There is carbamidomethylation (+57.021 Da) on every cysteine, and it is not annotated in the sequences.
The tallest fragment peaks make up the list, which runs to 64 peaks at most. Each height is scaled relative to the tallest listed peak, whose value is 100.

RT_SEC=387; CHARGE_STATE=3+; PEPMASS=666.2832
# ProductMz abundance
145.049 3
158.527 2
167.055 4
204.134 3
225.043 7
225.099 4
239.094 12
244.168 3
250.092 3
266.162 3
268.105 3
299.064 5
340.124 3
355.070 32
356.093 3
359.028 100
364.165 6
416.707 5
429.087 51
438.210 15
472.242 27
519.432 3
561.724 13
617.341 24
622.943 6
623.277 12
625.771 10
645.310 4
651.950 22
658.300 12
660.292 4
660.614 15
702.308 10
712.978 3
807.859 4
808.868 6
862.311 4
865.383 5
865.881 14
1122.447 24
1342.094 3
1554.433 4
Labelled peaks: y2 +GK at 204.134; y3 +C at 364.165; y9 at 1122.447; y9 2+ at 561.724; y10 2+ +K at 625.771; y14 2+ at 807.859; y15 2+ +D at 865.383; y16 3+ +H at 622.943; b2 +[+43.0058]-SH at 268.105; b8 2+ at 438.210; b2-H2O at 250.092; prec-H2O 3+ at 660.292; prec-NH3 3+ at 660.614; y16 3+ 13C at 623.277
Match: [+43.0058]-SHDGAVHKPYNCSHCGK, 0.90
Monoisotopic mass: 1995.8428 Da
Backbone bonds with an ion: 7 of 16
Protein match: Myc-associated zinc finger protein (MAZ, P56270)
Order not shown by the fragments: G4-H7, P9-H14, G16-K17

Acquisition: The sample was obtained from Homo sapiens. Recorded for this sample: strain: U2OS; treatment: untreated; time: 0 h; extract: His10-SUMO-2 conjugate purification (denaturing). Protein digestion was performed with trypsin. Fragmentation: HCD.